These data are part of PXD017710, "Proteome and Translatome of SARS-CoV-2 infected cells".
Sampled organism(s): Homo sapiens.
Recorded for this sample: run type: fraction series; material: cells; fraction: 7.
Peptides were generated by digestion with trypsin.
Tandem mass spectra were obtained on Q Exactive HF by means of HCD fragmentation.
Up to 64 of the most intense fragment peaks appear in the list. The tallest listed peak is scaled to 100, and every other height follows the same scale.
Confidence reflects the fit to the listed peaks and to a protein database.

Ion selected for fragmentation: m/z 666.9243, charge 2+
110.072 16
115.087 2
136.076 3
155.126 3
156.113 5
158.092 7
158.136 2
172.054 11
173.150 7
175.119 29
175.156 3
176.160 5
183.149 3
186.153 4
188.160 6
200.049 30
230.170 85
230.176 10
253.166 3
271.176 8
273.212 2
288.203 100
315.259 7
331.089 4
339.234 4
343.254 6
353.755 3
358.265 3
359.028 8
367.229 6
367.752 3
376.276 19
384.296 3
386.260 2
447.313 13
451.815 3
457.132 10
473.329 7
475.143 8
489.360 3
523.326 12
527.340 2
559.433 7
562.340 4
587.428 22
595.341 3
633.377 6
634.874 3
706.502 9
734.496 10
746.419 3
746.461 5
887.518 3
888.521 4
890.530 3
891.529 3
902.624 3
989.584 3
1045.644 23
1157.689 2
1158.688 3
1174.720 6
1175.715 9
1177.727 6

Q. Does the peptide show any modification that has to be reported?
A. Yes. To report: a TMT 6/10/11-plex tag on the N-terminus and a TMT 6/10/11-plex tag on K1.

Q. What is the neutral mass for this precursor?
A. With 1.00728 as the proton mass, (m/z − 1.00728) × 2 = 1331.834 Da.

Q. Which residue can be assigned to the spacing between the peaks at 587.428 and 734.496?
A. The spacing comes out at 147.068. That corresponds to phenylalanine (F), residue mass 147.068.

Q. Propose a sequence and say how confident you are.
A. [+229.1629]-K[+229.1629]FPVDLR
Certainty: fairly confident

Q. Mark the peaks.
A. 158.092 -> y1-NH3, 175.119 -> y1, 230.170 -> cleaved tag, 271.176 -> y2-NH3, 288.203 -> y2, 523.326 -> b5^2+, 559.433 -> a1, 587.428 -> b1, 706.502 -> a2, 734.496 -> b2, 746.419 -> y6, 1045.644 -> b5

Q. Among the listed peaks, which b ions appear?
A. b1, b2 and b5.

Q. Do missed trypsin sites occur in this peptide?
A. 1; cleavage was missed after K1.

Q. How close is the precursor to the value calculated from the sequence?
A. A theoretical m/z of 666.9238 puts the error at +0.7 ppm.